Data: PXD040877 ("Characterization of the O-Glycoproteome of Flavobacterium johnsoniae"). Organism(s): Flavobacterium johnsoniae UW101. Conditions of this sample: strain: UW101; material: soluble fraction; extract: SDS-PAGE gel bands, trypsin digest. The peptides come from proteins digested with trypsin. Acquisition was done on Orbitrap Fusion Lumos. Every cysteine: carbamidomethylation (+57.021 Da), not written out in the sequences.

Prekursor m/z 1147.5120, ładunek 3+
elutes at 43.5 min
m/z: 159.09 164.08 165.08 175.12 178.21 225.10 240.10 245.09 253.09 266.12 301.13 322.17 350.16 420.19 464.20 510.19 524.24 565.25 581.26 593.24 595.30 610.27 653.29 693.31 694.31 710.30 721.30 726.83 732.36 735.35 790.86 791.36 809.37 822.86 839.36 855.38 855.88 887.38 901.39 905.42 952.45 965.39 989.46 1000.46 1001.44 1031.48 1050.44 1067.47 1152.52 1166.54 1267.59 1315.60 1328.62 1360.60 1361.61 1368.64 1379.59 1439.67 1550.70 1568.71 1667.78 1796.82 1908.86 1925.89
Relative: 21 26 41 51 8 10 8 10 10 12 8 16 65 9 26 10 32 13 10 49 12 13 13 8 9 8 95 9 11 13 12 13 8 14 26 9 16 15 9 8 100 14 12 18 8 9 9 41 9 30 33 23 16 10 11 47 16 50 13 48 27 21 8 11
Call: (+26.02)-HWNEQPM(+15.99)VSLDHQEVEATTVDLWESFDR
Certainty: probable, 85%
PTMs: an acetaldehyde adduct on the N-terminus and oxidation on M7
Calculated monoisotopic mass: 3439.5415 Da
Explained intensity: 79%
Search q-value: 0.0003
Protein's organism: Flavobacterium johnsoniae
Measured neutral mass: 3439.514 Da
Residues the ladder does not order: P6-M7, V8-D11, H12-Q13, S25-D27
Peak assignments:
* 952.45 = y7+
* 721.30 = b5+
* 350.16 = b2+
* 175.12 = y1+
* 1439.67 = y12+
* 593.24 = b4+
* 1568.71 = y13+
* 1368.64 = y11+
* 1067.47 = y8+
* 1267.59 = y10+
* 524.24 = y4+
* 1166.54 = y9+
* 1667.78 = y14+
* 464.20 = b3+
* 164.08 = b1+
* 839.36 = y6+
* 1315.60 = b11-CH4SO+
* 159.09 = imm W
* 1796.82 = y15+
* 1000.46 = b8-CH4SO+
* 1379.59 = b11+
* 322.17 = a2+
* 887.38 = b14++
* 822.86 = b13++
* 965.39 = b7+
* 653.29 = y5+
* 565.25 = a4+
* 1550.70 = y13-H2O+
* 266.12 = HQ internal
* 245.09 = PM(+15.99) internal
* 225.10 = DH-CO internal
* 253.09 = DH internal
* 510.19 = DHQE internal
* 901.39 = b7-CH4SO+
* 1031.48 = y17++
* 1050.44 = y8-NH3+
* 420.19 = y6++
* 301.13 = WN internal
* 693.31 = a5+
* 1001.44 = b16++